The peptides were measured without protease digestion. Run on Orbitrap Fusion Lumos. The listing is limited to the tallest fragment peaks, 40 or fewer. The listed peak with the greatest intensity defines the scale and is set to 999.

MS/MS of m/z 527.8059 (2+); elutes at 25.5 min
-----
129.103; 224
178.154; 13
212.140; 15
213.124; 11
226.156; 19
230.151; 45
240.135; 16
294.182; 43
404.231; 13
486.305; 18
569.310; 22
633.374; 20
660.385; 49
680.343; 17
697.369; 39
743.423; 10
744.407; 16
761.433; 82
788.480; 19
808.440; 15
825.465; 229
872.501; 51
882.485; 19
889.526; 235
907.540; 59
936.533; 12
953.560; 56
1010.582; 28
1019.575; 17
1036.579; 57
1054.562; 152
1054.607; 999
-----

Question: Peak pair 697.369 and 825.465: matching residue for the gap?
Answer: With a residue mass of 128.095, lysine (K) matches the gap of 128.096.

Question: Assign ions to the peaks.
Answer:
* 1054.61 = parent
* 889.53 = b7
* 825.47 = y6
* 761.43 = b6
* 953.56 = y7
* 872.50 = b7-NH3
* 230.15 = b2
* 294.18 = y2
* 697.37 = y5
* 569.31 = y4
* 633.37 = b5
* 486.31 = b4
* 680.34 = y5-NH3
* 744.41 = b6-NH3
* 212.14 = b2-H2O
* 808.44 = y6-NH3
* 404.23 = y3-H2O
* 936.53 = y7-NH3
* 213.12 = b2-NH3
* 743.42 = b6-H2O

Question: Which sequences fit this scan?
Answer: TKKQFQKF - firm, 99%